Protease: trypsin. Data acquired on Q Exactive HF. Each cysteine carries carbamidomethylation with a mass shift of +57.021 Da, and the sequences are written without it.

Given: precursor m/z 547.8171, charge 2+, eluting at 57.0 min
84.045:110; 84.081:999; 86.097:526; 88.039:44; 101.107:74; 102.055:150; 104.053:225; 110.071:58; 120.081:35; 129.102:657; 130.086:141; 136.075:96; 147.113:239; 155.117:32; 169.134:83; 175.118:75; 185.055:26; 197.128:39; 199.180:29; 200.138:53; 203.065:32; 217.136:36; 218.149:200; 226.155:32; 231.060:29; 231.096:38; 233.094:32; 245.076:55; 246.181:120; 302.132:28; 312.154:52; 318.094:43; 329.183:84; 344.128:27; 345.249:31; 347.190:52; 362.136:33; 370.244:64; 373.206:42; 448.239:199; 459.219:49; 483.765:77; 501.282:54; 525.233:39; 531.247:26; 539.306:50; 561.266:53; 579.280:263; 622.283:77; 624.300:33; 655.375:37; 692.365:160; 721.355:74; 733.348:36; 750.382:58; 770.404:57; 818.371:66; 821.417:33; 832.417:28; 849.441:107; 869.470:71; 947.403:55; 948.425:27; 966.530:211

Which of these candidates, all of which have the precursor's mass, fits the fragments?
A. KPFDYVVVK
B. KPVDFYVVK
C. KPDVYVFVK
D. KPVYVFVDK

B, which is KPVDFYVVK. Matched b and y ions: 9 for A, 11 for B, 8 for C and 6 for D.

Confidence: confident, 99%
Peak annotations: 84.08: immonium K-NH3; 88.04: immonium D; 101.11: a1; 120.08: immonium F; 129.10: y1-H2O; 130.09: y1-NH3; 136.08: immonium Y; 147.11: y1; 226.16: b2; 246.18: y2; 312.15: internal PVD; 345.25: y3; 459.22: internal PVDF; 483.77: y8++; 525.23: internal VDFY; 539.31: prec-NH3++; 622.28: internal PVDFY; 655.38: y5; 721.36: internal PVDFYV; 733.35: b6-NH3; 750.38: b6; 770.40: y6; 832.42: b7-NH3; 849.44: b7; 869.47: y7; 966.53: y8